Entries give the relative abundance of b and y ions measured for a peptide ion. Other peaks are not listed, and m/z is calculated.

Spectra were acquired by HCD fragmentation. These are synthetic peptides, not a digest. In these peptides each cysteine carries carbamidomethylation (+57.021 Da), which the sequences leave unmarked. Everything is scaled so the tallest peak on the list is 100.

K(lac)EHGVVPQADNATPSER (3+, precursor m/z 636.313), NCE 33
(722.383,100) "b6"
(488.246,54) "y4"
(623.315,35) "b5"
(589.294,30) "y5"
(960.438,26) "y9"
(889.401,23) "y8"
(660.331,22) "y6"
(774.374,22) "y7"
(175.119,14) "y1"
(624.304,12) "b11^2"
(524.246,9) "b4"
(244.627,7) "y4^2"
(947.495,7) "b8"
(467.225,6) "b3"
(659.823,6) "b12^2"
(474.251,5) "b8^2"
(593.278,5) "y11^2"
(410.222,5) "b7^2"
(509.769,4) "b9^2"
(391.194,4) "y3"
(1088.497,4) "y10"
(1018.532,3) "b9"
(819.436,3) "b7"
(1133.559,3) "b10"
(361.695,2) "b6^2"
(1185.549,2) "y11"
(567.283,2) "b10^2"
(312.161,2) "b5^2"
(304.162,2) "y2"
(330.166,2) "b2"
(480.723,1) "y9^2"

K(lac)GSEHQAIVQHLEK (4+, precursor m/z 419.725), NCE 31
(147.113,100) "y1"
(526.298,50) "y4"
(611.278,49) "b5"
(492.592,48) "y13^3"
(753.425,47) "y6"
(405.691,40) "b7^2"
(306.143,37) "b5^2"
(258.145,37) "b2"
(389.239,37) "y3"
(474.219,37) "b4"
(276.155,33) "y2"
(462.233,29) "b8^2"
(654.357,27) "y5"
(263.653,25) "y4^2"
(377.216,22) "y6^2"
(469.277,20) "y8^2"
(810.374,20) "b7"
(345.177,19) "b3"
(533.306,14) "y9^2"
(429.886,12) "b11^3"
(1022.527,11) "b9"
(433.758,11) "y7^2"
(923.458,10) "b8"
(739.337,8) "b6"
(401.560,7) "y10^3"
(644.326,7) "b11^2"
(937.547,7) "y8"
(173.092,5) "b3^2"
(511.767,5) "b9^2"
(666.357,5) "y11^2"
(510.595,5) "b13^3"
(289.508,4) "y7^3"
(601.836,4) "y10^2"
(327.682,4) "y5^2"
(473.584,4) "y12^3"
(866.509,4) "y7"
(765.389,3) "b13^2"
(247.117,3) "b6^3"
(1150.585,2) "b10"

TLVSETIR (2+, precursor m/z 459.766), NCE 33
(605.325,100) "y5"
(175.119,22) "y1"
(314.207,13) "b3"
(215.139,3) "b2"
(288.203,3) "y2"
(401.239,3) "b4"
(530.282,1) "b5"

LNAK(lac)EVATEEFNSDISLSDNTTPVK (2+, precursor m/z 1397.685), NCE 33
(343.234,100) "y3"
(628.330,62) "b5"
(1061.547,61) "y10"
(861.431,57) "y8"
(659.372,50) "y6"
(299.171,45) "b3"
(727.398,35) "b6"
(228.134,34) "b2"
(1376.690,33) "y13"

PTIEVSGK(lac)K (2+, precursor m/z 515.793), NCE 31
(199.108,100) "b2"
(832.477,93) "y7"
(719.393,88) "y6"
(147.113,84) "y1"
(933.525,78) "y8"
(491.282,51) "y4"
(590.351,45) "y5"
(441.234,32) "b4"
(404.250,26) "y3"
(347.229,17) "y2"
(540.303,12) "b5"
(416.742,4) "y7^2"
(627.335,3) "b6"
(884.472,3) "b8"
(684.356,2) "b7"

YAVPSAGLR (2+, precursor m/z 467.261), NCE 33
(600.346,100) "y6"
(235.108,53) "b2"
(175.119,20) "y1"
(300.677,20) "y6^2"
(503.294,14) "y5"
(699.415,13) "y7"
(770.452,7) "y8"
(416.262,4) "y4"
(345.224,4) "y3"
(288.203,3) "y2"
(334.176,2) "b3"
(646.320,2) "b7"
(350.211,1) "y7^2"

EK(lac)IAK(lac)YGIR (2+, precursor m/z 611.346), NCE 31
(779.441,100) "y6"
(892.525,87) "y7"
(508.288,46) "y4"
(708.404,36) "y5"
(330.166,35) "b2"
(345.224,22) "y3"
(175.119,18) "y1"
(443.250,7) "b3"
(446.766,4) "y7^2"
(288.203,4) "y2"
(546.824,2) "y8^2"
(390.224,2) "y6^2"
(514.287,2) "b4"
(354.706,2) "y5^2"
(1092.641,1) "y8"
(934.488,1) "b7"
(877.467,1) "b6"
(357.705,1) "b5^2"
(1047.572,1) "b8"
(467.748,1) "b7^2"

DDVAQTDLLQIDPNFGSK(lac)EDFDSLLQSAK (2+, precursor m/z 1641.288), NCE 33
(746.441,100) "y7"
(330.130,99) "b3"
(858.384,71) "b8"
(971.468,62) "b9"
(401.167,60) "b4"
(305.182,59) "y3"
(529.225,53) "b5"
(546.325,48) "y5"
(433.241,47) "y4"
(1954.939,38) "y17"
(861.468,34) "y8"
(630.273,34) "b6"
(1008.536,32) "y9"
(1596.775,28) "y14"
(231.061,22) "b2"

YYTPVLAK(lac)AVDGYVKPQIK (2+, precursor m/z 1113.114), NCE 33
(485.308,100) "y4"
(1217.689,43) "y11"
(932.556,39) "y8"
(327.134,36) "b2"
(1417.805,36) "y12"
(1488.842,30) "y13"
(613.403,29) "y5"
(1146.652,26) "y10"
(1047.583,25) "y9"
(1601.926,17) "y14"
(899.527,17) "y16^2"
(428.182,13) "b3"
(1798.047,12) "y16"
(712.472,11) "y6"
(875.535,8) "y7"
(147.113,6) "y1"
(260.197,6) "y2"
(801.467,6) "y14^2"
(624.303,5) "b5"

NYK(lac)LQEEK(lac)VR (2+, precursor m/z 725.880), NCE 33
(973.531,100) "y7"
(860.447,71) "y6"
(175.119,61) "y1"
(478.230,59) "b3"
(1173.647,46) "y8"
(732.389,33) "y5"
(603.346,19) "y4"
(474.303,10) "y3"
(278.114,7) "b2"
(274.187,6) "y2"

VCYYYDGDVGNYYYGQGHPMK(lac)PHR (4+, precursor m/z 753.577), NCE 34
(837.440,100) "y6"
(690.336,38) "y11^2"
(608.804,35) "y10^2"
(409.231,34) "y3"
(175.119,34) "y1"
(771.867,33) "y12^2"
(1031.520,20) "y8"
(1216.600,17) "y10"
(938.931,17) "y15^2"
(1379.664,13) "y11"
(974.499,11) "y7"
(853.399,7) "y13^2"
(487.753,5) "y7^2"
(609.347,4) "y4"
(419.224,4) "y6^2"

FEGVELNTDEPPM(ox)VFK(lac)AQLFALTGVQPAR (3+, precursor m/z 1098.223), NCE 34
(1059.595,100) "y10"
(627.357,49) "y6"
(343.209,48) "y3"
(912.526,48) "y9"
(175.119,45) "y1"
(1172.679,37) "y11"
(841.489,37) "y8"
(1300.737,36) "y12"
(728.405,35) "y7"
(1371.774,33) "y13"
(471.267,25) "y4"
(1134.495,25) "b10"

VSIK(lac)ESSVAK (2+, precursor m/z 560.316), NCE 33
(820.441,100) "y7"
(620.325,57) "y6"
(1020.557,39) "y9"
(933.525,37) "y8"
(467.266,29) "y8^2"
(147.113,25) "y1"
(491.282,23) "y5"
(187.108,21) "b2"
(410.724,17) "y7^2"
(218.150,15) "y2"
(404.250,7) "y4"
(317.218,7) "y3"
(510.782,6) "y9^2"
(716.383,3) "b6"
(500.308,2) "b4"
(300.192,2) "b3"

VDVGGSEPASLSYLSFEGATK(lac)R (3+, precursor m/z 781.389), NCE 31
(604.341,100) "y5"
(967.484,90) "y8"
(733.384,57) "y6"
(880.452,54) "y7"
(175.119,39) "y1"
(1080.568,25) "y9"
(375.235,24) "y2"
(899.411,21) "b10"
(476.283,21) "y3"
(515.246,18) "b6"
(812.378,15) "b9"
(547.320,15) "y4"
(215.103,13) "b2"
(371.193,12) "b4"
(644.289,11) "b7"
(1330.664,10) "y11"
(1262.590,7) "b13"
(801.412,6) "y14^2"
(1064.531,6) "y20^2"
(314.171,6) "b3"
(1099.527,5) "b12"
(1122.045,4) "y21^2"
(1243.632,4) "y10"
(1012.495,3) "b11"
(622.320,2) "y10^2"
(367.196,2) "y6^2"
(484.246,2) "y8^2"
(741.341,2) "b8"
(1795.839,2) "b18"
(540.788,2) "y9^2"
(440.730,1) "y7^2"
(1443.748,1) "y12"
(986.487,1) "y18^2"
(849.938,1) "y15^2"
(722.378,1) "y12^2"
(914.460,1) "y16^2"